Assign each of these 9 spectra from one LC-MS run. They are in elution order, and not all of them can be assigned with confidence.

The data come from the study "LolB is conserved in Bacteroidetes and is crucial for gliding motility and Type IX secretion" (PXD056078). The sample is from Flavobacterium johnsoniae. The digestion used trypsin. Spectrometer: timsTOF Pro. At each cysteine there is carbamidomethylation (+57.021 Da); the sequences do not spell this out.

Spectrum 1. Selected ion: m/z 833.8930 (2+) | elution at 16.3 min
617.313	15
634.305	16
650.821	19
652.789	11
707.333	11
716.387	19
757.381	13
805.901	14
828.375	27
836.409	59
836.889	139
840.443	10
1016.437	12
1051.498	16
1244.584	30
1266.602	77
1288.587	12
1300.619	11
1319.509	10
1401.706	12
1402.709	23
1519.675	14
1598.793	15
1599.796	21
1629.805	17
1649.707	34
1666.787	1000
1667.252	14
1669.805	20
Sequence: HQTHIVEDEMTGAAK (prob. 90%)
Peak labels: y(7) (707.333); y(12) (1300.619); y(12)++ (650.821); b(5) (617.313); b(6) +V (716.387); b(11)-NH3++ (652.789); p (1666.787)

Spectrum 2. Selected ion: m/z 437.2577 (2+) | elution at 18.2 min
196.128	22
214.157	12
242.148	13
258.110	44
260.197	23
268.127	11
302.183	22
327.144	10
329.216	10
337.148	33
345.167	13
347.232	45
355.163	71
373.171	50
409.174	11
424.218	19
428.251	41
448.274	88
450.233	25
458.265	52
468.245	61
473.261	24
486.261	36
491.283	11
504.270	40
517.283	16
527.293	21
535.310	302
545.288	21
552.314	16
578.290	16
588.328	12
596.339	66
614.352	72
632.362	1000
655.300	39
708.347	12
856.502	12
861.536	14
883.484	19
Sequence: QIPSTSIK (prob. 99%)
Peak labels: y(2) +IK (260.197); y(3) +S (347.232); y(4) +T (448.274); y(5) +S (535.310); y(6) +P (632.362); b(2) +QI (242.148); y(3)-H2O (329.216); y(6)-H2O (614.352); a(2) (214.157); p-H2O++ (428.251); int. PSTS (373.171)

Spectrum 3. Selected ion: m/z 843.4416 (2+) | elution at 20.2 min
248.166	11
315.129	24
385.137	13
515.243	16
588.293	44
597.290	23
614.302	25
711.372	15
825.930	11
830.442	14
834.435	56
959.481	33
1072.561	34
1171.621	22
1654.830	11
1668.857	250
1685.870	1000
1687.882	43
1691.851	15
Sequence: QGESLVLENKPENTK (prob. 90%)
Peak labels: y(5) (588.293); y(7) +NK (830.442); y(8) +E (959.481); y(9) +L (1072.561); y(10) +V (1171.621); b(3) +QGE (315.129); b(5) +SL (515.243); b(4)-NH3 (385.137); b(6)-NH3 (597.290); p-H2O++ (834.435); p (1685.870)

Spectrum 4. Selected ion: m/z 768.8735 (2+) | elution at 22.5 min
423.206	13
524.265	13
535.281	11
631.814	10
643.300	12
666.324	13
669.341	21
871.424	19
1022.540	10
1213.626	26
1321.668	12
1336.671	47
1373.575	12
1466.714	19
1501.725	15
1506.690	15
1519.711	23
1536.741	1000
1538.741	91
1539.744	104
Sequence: AEGQEKEVMLMGSK (prob. 90%)
Peak labels: y(5) (535.281); y(6) +M (666.324); y(9) +KEV (1022.540); y(12) +GQE (1336.671); b(6) (643.300); b(8) +EV (871.424); y(11)-NH3++ (631.814); p (1536.741)

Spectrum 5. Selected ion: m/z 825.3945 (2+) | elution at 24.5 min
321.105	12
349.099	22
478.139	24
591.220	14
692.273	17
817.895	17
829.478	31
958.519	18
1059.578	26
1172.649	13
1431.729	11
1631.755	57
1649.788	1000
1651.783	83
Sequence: CGMELTEPVKETAGK (prob. 90%)
Peak labels: y(8) (829.478); y(9) +E (958.519); y(11) +LT (1172.649); b(3) +CGM (349.099); b(4) +E (478.139); b(5) +L (591.220); b(6) +T (692.273); a(3) (321.105); p (1649.788)

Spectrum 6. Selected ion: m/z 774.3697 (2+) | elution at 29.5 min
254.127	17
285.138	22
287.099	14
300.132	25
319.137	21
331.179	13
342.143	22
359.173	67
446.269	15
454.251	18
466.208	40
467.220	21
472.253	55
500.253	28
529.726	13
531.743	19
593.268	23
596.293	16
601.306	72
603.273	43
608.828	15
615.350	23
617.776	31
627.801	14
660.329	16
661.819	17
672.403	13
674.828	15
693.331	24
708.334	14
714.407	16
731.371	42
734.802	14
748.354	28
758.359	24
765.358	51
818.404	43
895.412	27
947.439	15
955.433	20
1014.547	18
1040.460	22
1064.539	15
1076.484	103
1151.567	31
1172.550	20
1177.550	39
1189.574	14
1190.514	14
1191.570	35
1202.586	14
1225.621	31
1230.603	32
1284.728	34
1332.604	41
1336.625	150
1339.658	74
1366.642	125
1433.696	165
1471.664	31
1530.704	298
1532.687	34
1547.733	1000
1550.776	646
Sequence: NPFIEESKHFHY (prob. 99%)
Peak labels: y(2) +HY (319.137); y(3) +F (466.208); y(4) +H (603.273); y(5) +K (731.371); y(6) +S (818.404); y(7) +E (947.439); y(8) +E (1076.484); y(9) +I (1189.574); y(10) +F (1336.625); y(11) +P (1433.696); b(3) +NPF (359.173); b(4) +I (472.253); b(5) +E (601.306); b(11) (1366.642); y(9)-NH3 (1172.550); y(11)-H2O++ (708.334); b(3)-NH3 (342.143); b(4)-H2O (454.251); b(11)-H2O++ (674.828); a(3) (331.179); p-H2O++ (765.358); p (1547.733)

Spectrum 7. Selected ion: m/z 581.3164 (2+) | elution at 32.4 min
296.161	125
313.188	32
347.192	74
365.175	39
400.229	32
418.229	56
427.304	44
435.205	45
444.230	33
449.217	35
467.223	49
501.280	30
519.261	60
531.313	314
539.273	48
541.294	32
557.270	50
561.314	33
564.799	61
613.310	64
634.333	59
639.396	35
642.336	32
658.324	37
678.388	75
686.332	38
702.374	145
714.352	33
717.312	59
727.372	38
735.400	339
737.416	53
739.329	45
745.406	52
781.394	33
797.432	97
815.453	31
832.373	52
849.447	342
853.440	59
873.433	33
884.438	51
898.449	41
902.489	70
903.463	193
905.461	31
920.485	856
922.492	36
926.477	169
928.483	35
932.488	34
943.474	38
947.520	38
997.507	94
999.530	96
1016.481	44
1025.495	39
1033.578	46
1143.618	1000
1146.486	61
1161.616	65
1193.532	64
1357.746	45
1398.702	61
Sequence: QLANGFLAEAK (prob. 99%)
Peak labels: y(3) +EAK (347.192); y(4) +A (418.229); y(5) +L (531.313); y(6) +F (678.388); y(7) +G (735.400); y(8) +N (849.447); y(9) +A (920.485); y(10) +L (1033.578); b(3) +QLA (313.188); b(8) (815.453); y(9)-H2O (902.489); y(9)-NH3 (903.463); b(3)-NH3 (296.161); b(5)-NH3 (467.223); b(6)-H2O (613.310); b(7)-NH3 (727.372); b(8)-H2O (797.432); b(9)-H2O (926.477); b(10)-H2O (997.507)

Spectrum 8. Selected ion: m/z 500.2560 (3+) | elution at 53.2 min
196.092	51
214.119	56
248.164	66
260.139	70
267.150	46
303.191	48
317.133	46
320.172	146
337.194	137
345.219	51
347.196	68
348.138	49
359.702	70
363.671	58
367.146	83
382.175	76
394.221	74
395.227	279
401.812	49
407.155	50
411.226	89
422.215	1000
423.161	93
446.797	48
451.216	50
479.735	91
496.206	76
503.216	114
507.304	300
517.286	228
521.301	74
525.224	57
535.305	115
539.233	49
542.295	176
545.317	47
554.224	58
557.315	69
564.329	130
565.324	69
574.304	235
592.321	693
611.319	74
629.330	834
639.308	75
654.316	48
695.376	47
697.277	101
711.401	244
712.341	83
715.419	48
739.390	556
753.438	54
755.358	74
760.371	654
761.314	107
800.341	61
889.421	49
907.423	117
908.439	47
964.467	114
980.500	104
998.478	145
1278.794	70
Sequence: HGGLGLGFMSFFTK (prob. 99%)
Peak labels: y(2) +TK (248.164); y(3) +F (395.227); y(4) +F (542.295); y(5) +S (629.330); y(6) +M (760.371); y(7) +F (907.423); y(8) +G (964.467); b(5) (422.215); b(6) +L (535.305); b(7) +G (592.321); b(8) +F (739.390); y(5)-H2O (611.319); y(7)-H2O (889.421); b(6)-H2O (517.286); b(7)-H2O (574.304); a(5) (394.221); a(6) (507.304); a(7) (564.329); int. SFF (382.175)

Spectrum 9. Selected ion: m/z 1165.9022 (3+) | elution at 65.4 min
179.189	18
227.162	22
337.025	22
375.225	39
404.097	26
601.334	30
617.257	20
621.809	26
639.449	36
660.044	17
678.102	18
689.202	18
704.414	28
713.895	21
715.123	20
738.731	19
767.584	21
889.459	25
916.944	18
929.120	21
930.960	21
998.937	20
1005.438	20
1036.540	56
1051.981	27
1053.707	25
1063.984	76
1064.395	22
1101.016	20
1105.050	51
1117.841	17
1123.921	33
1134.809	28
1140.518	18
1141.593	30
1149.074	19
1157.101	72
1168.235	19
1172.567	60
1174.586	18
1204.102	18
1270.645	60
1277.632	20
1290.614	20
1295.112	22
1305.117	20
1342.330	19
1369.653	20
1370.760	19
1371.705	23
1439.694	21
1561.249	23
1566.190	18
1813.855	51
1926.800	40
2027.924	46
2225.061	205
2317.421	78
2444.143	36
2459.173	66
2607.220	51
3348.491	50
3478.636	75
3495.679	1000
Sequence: TTDDHFLIEVAVNDNEAELVSFFEGTGAVEVK (prob. 60%)
Peak labels: y(3) +EVK (375.225); y(9) (889.459); y(10) +F (1036.540); y(12) +SF (1270.645); b(11)++ (621.809); b(16) (1813.855); b(19)++ +AEL (1063.984); b(23) (2607.220); b(29)++ (1561.249); y(23)-NH3++ (1204.102); b(18)-NH3++ (998.937); b(23)-H2O++ (1295.112)